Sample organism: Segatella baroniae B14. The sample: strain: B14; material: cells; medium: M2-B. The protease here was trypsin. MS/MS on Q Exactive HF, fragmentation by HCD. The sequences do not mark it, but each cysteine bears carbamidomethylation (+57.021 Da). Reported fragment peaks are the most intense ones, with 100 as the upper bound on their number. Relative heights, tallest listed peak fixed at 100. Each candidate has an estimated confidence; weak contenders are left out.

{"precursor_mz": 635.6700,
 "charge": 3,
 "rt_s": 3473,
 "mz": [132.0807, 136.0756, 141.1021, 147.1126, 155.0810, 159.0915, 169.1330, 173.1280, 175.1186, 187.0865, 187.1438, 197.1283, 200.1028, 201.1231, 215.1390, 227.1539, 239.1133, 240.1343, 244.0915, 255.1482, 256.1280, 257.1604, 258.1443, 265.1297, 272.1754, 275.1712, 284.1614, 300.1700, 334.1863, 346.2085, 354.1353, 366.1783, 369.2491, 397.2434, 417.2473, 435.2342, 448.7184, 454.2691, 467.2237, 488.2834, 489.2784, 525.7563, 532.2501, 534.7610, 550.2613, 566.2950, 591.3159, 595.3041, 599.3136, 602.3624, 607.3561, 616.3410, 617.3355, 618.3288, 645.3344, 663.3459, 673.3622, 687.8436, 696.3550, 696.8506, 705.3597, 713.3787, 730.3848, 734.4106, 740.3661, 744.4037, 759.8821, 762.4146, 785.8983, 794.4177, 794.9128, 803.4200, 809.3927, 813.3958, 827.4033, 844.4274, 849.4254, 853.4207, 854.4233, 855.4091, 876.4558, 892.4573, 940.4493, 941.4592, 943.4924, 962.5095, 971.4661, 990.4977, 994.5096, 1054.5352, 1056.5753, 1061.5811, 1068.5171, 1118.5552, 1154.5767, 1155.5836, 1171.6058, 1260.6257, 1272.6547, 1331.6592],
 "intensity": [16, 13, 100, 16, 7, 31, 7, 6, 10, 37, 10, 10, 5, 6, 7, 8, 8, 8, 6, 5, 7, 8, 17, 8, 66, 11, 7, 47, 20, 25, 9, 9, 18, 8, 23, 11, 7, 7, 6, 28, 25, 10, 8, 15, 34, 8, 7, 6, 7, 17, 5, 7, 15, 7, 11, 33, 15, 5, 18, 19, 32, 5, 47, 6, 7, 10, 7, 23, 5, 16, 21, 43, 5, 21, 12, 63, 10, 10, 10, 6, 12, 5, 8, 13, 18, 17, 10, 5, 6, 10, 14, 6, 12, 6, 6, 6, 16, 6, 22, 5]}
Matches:
1. LWPVHTDLVNGGQAAAQK | firm, 99%
Molecular formula: C85H133N25O25
Monoisotopic mass: 1903.9904 Da
Bond coverage: 15 of 17
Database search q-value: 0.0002
Protein: Putative tetratricopeptide repeat domain protein (PBR_1916, D8DZ11)
Location: 133-150
Taxon: Segatella baroniae
Neutral mass: 1903.988 Da
Order not shown by the fragments: L1-W2, P3-V4
Fragment annotation: y1 (147.1126), imm W (159.0915), internal-PV-CO (169.1330), internal-PV (197.1283), internal-QA (200.1028), internal-HT (239.1133), y2-H2O (257.1604), y2-NH3 (258.1443), a2 (272.1754), y2 (275.1712), b2 (300.1700), internal-PVH (334.1863), y3 (346.2085), y4 (417.2473), internal-PVHT (435.2342), internal-HTDL (467.2237), y5 (488.2834), internal-PVHTD (550.2613), y6-NH3 (599.3136), y6 (616.3410), b12²⁺ (645.3344), internal-PVHTDL (663.3459), y7 (673.3622), y14-H2O²⁺ (696.3550), y14-NH3²⁺ (696.8506), y14²⁺ (705.3597), y8 (730.3848), y16-H2O²⁺ (794.4177), y16-NH3²⁺ (794.9128), y16²⁺ (803.4200), y9-NH3 (827.4033), y9 (844.4274), b7 (849.4254), y10 (943.4924), b8 (962.5095), y11 (1056.5753), b9 (1061.5811), y12-NH3 (1154.5767), y12-NH3 iso1 (1155.5836), y12 (1171.6058), y13 (1272.6547)